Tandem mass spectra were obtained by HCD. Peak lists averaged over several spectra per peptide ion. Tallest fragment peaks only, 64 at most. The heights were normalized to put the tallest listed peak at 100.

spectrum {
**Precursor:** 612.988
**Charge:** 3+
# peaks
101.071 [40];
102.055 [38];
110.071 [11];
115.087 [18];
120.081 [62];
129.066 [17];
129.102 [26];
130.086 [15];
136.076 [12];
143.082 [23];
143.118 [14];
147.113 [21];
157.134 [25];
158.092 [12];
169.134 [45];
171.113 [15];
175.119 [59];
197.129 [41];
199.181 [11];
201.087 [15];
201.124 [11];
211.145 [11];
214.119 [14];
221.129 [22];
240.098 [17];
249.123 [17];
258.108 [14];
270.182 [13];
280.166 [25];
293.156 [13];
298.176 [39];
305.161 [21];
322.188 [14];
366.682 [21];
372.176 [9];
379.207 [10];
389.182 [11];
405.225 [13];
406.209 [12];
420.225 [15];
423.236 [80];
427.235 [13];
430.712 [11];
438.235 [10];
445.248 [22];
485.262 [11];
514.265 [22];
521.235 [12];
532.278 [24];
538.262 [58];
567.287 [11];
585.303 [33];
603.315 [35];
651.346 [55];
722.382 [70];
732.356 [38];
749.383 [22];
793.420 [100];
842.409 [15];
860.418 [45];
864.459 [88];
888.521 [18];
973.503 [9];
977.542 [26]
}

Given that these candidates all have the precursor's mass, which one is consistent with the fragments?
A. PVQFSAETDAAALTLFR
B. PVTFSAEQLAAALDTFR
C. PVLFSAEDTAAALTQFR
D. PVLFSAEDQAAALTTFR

Answer: B, PVTFSAEQLAAALDTFR. The b and y ion matches total 5 for A, 17 for B, 3 for C and 4 for D.

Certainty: 99%
Assignments:
* 175.12 = y1
* 322.19 = y2
* 423.24 = y3
* 538.26 = y4
* 651.35 = y5
* 722.38 = y6
* 793.42 = y7
* 864.46 = y8
* 977.54 = y9
* 197.13 = b2
* 298.18 = b3
* 445.25 = b4
* 532.28 = b5
* 603.32 = b6
* 732.36 = b7
* 860.42 = b8
* 973.50 = b9
* 158.09 = y1-NH3
* 305.16 = y2-NH3
* 405.23 = y3-H2O
* 406.21 = y3-NH3
* 521.24 = y4-NH3
* 280.17 = b3-H2O
* 427.24 = b4-H2O
* 514.27 = b5-H2O
* 585.30 = b6-H2O
* 842.41 = b8-H2O
* 169.13 = a2
* 270.18 = a3
* 115.09 = int. AA-CO
* 143.08 = int. AA
* 201.09 = int. AE
* 201.12 = int. VT
* 214.12 = int. AAA
* 221.13 = int. TF-CO
* 240.10 = int. EQ-H2O
* 249.12 = int. TF
* 258.11 = int. EQ
* 101.07 = imm(Q)
* 102.06 = imm(E)
* 120.08 = imm(F)